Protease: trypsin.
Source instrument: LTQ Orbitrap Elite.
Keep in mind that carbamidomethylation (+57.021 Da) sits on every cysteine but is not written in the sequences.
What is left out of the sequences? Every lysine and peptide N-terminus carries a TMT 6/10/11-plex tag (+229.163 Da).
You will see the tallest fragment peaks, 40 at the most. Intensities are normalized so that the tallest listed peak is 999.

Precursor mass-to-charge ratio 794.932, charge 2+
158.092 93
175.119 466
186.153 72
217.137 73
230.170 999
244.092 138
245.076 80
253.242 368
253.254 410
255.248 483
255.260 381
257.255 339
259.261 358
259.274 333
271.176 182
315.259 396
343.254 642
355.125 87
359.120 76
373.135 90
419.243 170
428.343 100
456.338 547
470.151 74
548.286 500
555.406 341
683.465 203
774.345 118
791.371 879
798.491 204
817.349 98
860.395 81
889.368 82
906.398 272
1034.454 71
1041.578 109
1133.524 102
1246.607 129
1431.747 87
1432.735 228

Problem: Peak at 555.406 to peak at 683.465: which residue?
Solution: The gap is 128.059, which matches glutamine (Q), residue mass 128.059.

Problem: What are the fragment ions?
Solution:
y1-NH3 158.092
y1 175.119
tag ion 230.170
int QN(deam) 244.092
int DE 245.076
y2-NH3 271.176
a1 315.259
b1 343.254
int QDE-H2O 355.125
int N(deam)QD 359.120
int QDE 373.135
y3 419.243
a2 428.343
b2 456.338
y4 548.286
b3 555.406
b4 683.465
y6-NH3 774.345
y6 791.371
b5 798.491
y7-NH3 889.368
y7 906.398
y8 1034.454
b7 1041.578
y9 1133.524
y10 1246.607

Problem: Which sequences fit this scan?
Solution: LLVQN(deam)QDEMLR
Chance of being right: 99%

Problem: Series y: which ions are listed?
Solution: y1, y3, y4, y6, y7, y8, y9 and y10.

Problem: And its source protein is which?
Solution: ADP/ATP translocase (MGAL_10B012675, A0A8B6GV47), residues 33 to 43.

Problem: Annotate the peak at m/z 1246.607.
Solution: Peak m/z 1246.607 -> y10: the last 10 residues (LVQNQDEMLR), charge 1+.

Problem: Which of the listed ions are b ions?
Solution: b1, b2, b3, b4, b5 and b7.